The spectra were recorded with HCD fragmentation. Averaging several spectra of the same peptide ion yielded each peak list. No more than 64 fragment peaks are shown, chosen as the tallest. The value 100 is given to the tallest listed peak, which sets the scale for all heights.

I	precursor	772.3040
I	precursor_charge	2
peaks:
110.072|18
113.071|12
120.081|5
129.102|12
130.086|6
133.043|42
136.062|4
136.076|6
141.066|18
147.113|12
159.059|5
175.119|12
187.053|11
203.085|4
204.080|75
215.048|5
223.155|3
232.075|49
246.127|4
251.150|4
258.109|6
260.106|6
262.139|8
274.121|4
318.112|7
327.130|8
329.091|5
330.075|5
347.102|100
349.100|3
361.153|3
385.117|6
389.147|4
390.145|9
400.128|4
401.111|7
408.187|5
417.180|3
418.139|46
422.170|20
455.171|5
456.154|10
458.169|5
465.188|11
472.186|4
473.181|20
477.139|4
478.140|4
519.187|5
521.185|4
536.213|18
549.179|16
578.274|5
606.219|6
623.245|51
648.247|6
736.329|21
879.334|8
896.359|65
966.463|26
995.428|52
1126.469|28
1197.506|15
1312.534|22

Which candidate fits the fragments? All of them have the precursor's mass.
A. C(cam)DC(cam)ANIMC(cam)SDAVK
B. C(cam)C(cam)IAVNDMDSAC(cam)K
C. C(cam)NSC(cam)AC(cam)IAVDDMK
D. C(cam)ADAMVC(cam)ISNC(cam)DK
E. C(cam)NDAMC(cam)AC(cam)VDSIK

Best fit: D
Matched b and y fragment ions: 1 for A, 1 for B, 1 for C, 16 for D and 1 for E.

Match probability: 0.99
Assignments: 147.113 -> y1, 262.139 -> y2, 422.170 -> y3, 536.213 -> y4, 623.245 -> y5, 736.329 -> y6, 896.359 -> y7, 995.428 -> y8, 1126.469 -> y9, 1197.506 -> y10, 1312.534 -> y11, 232.075 -> b2, 347.102 -> b3, 418.139 -> b4, 549.179 -> b5, 648.247 -> b6, 129.102 -> y1-H2O, 130.086 -> y1-NH3, 519.187 -> y4-NH3, 606.219 -> y5-NH3, 879.334 -> y7-NH3, 329.091 -> b3-H2O, 400.128 -> b4-H2O, 133.043 -> a1, 204.080 -> a2, 390.145 -> a4, 521.185 -> a5, 203.085 -> internal AM, 246.127 -> internal C(cam)I-CO, 258.109 -> internal ADA, 260.106 -> internal VC(cam), 274.121 -> internal C(cam)I, 318.112 -> internal DAM, 361.153 -> internal C(cam)IS, 389.147 -> internal ADAM, 417.180 -> internal DAMV, 477.139 -> internal SNC(cam)D